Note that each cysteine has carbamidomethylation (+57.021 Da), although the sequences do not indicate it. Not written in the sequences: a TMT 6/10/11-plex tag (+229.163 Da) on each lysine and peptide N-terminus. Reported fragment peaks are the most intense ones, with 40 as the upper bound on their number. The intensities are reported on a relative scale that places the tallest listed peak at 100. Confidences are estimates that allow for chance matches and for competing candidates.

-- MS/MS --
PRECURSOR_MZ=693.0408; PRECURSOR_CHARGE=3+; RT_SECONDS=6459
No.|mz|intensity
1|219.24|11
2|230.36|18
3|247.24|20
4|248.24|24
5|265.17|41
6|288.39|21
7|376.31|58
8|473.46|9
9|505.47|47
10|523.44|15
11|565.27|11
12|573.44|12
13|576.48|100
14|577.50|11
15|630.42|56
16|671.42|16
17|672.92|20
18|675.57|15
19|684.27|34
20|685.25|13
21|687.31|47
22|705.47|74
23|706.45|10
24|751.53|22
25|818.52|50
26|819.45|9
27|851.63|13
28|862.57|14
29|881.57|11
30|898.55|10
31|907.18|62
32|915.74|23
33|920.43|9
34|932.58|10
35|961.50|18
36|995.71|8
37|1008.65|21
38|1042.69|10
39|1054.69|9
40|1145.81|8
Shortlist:
1. ELWQSIHNLEAEK with a sodium ion in place of a proton (+21.982 Da); the site is not settled (90%)
Source protein: Troponin T, cardiac muscle (Tnnt2, P50752) | Measured neutral mass: 2076.101 Da
Fragment ions:
y3	576.48
y4	705.47
y1	376.31
b8^2	630.42
y5	818.52
y2	505.47
b10^2	751.53
b6	1008.65
b12^2	851.63
b7^2	573.44
y3+i	577.50
y6	932.58
y4+i	706.45
y5+i	819.45
b7	1145.81

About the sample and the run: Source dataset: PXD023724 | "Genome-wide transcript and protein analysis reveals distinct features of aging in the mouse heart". Origin (species): Mus musculus. Sample details: strain: Diversity Outbred; material: heart; mixed in run: 10 mice of ages 6, 12 and 18 months, both sexes. The protein sample was treated with trypsin for digestion. Recorded with CID fragmentation (instrument: Orbitrap Fusion). Low-resolution MS/MS; allow 0.5 m/z on fragment masses.